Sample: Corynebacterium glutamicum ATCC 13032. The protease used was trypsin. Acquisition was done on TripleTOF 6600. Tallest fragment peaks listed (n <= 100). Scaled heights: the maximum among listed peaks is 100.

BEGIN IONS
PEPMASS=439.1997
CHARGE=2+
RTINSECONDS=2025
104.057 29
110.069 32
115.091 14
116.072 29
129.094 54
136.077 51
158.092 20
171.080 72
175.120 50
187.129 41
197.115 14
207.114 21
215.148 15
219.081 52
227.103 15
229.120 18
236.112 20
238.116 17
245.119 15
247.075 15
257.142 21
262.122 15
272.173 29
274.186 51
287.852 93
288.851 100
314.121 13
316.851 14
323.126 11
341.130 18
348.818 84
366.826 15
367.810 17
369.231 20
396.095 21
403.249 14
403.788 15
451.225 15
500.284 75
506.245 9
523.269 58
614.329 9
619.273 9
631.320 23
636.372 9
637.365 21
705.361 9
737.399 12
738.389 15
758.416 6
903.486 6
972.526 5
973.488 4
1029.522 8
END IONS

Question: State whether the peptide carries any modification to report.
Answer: No, none.

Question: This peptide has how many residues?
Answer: 7 residues.

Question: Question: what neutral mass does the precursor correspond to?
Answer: (m/z − 1.00728) × 2 = 876.385 Da.

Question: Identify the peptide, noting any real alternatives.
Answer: DMMPEVR
Confidence: 0.95

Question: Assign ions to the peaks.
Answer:
ion	m/z
y1-17	158.092
y1	175.120
a2	219.081
b2	247.075
y2	274.186
y4	500.284
y5	631.320

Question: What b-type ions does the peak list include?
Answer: b2.

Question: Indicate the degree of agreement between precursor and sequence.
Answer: The calculated m/z is 439.1990, so the error is +1.7 ppm.